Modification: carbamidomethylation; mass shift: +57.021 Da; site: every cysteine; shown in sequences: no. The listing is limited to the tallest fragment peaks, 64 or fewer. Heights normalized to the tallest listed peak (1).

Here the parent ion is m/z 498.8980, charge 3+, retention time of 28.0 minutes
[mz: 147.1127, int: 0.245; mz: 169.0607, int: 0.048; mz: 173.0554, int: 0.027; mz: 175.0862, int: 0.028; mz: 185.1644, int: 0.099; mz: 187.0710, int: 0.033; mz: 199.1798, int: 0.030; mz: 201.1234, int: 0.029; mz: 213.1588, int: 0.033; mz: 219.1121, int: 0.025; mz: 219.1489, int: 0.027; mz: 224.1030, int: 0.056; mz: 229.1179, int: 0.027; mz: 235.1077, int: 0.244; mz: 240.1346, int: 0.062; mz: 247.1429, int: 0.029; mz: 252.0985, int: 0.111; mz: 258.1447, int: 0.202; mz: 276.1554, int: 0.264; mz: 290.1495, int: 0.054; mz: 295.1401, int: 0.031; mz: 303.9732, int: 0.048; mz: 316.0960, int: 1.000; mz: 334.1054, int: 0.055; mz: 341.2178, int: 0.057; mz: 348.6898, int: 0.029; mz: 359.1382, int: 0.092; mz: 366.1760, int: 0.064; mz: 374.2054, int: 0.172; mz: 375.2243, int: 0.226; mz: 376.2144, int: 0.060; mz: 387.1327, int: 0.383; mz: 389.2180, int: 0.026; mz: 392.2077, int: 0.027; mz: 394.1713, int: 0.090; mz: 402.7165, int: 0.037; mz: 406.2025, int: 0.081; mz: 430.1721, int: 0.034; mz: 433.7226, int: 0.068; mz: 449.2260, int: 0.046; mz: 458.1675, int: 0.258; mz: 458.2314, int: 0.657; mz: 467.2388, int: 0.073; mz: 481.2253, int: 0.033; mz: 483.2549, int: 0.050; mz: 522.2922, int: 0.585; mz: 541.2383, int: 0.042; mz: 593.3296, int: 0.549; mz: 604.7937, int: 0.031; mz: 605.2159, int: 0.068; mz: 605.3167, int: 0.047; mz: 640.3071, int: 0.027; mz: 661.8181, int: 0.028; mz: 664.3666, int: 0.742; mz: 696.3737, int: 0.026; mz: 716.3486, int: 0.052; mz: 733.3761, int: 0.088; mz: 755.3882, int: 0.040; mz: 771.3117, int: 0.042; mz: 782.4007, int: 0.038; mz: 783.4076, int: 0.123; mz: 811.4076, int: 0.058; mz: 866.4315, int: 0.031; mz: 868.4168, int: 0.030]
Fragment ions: 147.1127 = y1, 376.2144 = y6++, 866.4315 = y7, 433.7226 = y7++, 483.2549 = y8++, 604.7937 = y10++, 661.8181 = y11++, 173.0554 = b2
Top candidate: GDNNEVDDRGLYK
Confidence: high, 90%
PTMs: none
Elemental formula: C61H95N19O25
Share of listed intensity explained: 7%
Bond coverage: 6 of 12
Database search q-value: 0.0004
Protein's organism: Bos taurus
Measured neutral mass: 1493.672 Da
Order not shown by the fragments: G1-D2, N4-E5, D8-Y12
Probable co-eluting peptide: EGM(ox)AAFVEK (2+, m/z 499.24): 187.0710 = b2, 276.1554 = y2, 334.1054 = b3, 375.2243 = y3, 522.2922 = y4, 593.3296 = y5, 664.3666 = y6, 868.4168 = y8

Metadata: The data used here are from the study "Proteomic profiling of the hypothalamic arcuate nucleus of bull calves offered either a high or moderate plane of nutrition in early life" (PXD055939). Taxon: Bos taurus. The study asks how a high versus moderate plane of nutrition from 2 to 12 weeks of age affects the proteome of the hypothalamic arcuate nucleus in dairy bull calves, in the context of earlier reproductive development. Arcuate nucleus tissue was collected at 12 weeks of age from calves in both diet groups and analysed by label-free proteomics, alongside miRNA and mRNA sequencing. Experimental condition: material: hypothalamic arcuate nucleus. Proteins were cut into peptides with trypsin. Run on Q Exactive HF, fragmented with HCD.